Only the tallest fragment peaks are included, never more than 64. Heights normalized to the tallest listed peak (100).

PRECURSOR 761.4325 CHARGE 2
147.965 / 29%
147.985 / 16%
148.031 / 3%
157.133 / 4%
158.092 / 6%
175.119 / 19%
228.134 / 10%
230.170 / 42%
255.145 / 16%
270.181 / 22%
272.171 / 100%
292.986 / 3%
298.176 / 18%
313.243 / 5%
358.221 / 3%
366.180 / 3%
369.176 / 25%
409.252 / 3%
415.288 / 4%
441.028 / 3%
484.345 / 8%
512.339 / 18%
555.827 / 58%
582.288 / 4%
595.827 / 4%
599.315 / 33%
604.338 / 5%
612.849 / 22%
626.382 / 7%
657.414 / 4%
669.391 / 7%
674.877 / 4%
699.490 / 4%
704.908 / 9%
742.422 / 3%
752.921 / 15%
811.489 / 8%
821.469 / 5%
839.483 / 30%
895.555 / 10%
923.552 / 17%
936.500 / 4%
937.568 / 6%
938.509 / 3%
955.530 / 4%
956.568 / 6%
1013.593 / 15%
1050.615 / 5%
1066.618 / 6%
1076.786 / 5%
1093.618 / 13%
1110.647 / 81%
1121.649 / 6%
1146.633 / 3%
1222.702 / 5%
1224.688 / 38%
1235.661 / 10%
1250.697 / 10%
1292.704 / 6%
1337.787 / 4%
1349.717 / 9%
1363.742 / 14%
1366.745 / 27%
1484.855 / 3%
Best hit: [Acetyl]-AALNPGK[TMT6plex]PTEPR
P(correct): 0.99
Alternative assignments: none in contention
Elemental formula: C64[13C]4H113N18[15N]O20
Mass error: -0.6 ppm
Backbone bonds with an ion: 10 of 11
Neutral mass: 1520.850 Da
Residues whose order the peaks leave open: P8-T9
Matched peaks:
- 158.092: y1-NH3
- 175.119: y1
- 228.134: int LN
- 230.170: intact tag
- 255.145: y2-NH3
- 270.181: a3
- 272.171: y2
- 298.176: b3
- 415.288: int GK[TMT6plex]
- 512.339: int PGK[TMT6plex]
- 555.827: y8(2+)
- 582.288: y5-NH3
- 599.315: y5
- 604.338: y9-NH3(2+)
- 612.849: y9(2+)
- 626.382: int NPGK[TMT6plex]
- 669.391: y10(2+)
- 704.908: y11(2+)
- 752.921: parent-NH3(2+)
- 839.483: int PGK[TMT6plex]PTE
- 895.555: a7
- 923.552: b7
- 956.568: y6
- 1013.593: y7
- 1093.618: y8-NH3
- 1110.647: y8
- 1121.649: b9
- 1222.702: a10
- 1224.688: y9
- 1250.697: b10

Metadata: The sample material stems from Canis lupus familiaris. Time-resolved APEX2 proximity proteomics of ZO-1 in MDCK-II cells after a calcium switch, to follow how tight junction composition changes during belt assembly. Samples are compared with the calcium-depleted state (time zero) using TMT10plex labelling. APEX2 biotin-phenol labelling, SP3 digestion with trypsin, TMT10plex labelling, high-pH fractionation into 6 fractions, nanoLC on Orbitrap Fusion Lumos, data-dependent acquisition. Experimental condition: strain: MDCK-II. Protease used: trypsin. Acquisition was done on Orbitrap Fusion Lumos.